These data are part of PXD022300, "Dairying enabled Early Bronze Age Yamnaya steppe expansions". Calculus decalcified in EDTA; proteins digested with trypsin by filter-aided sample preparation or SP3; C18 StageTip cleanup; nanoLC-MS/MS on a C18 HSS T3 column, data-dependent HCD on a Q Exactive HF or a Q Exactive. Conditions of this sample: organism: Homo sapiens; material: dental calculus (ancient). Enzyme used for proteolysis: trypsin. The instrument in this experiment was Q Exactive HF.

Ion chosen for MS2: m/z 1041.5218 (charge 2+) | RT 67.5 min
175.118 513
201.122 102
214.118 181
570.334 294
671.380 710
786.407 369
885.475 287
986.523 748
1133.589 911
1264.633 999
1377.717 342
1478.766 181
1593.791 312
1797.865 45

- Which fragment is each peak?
  - 175.118: y1+
- 570.334: y6+
- 671.380: y7+
- 786.407: y8+
- 885.475: y9+
- 986.523: y10+
- 1133.589: y11+
- 1264.633: y12+
- 1377.717: y13+
- 1478.766: y14+
- 1593.791: y15+
- 1797.865: y17+
- 214.118: b3+
- 201.122: TV internal

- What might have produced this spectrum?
  1. AAAAGFDTLMFTVDTPVAGAR [secure, 99%]

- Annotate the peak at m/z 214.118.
  The peak at m/z 214.118 is the ion b3+, which here means the first 3 residues (AAA), charge 1+.

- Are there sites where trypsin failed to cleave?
  No missed cleavages.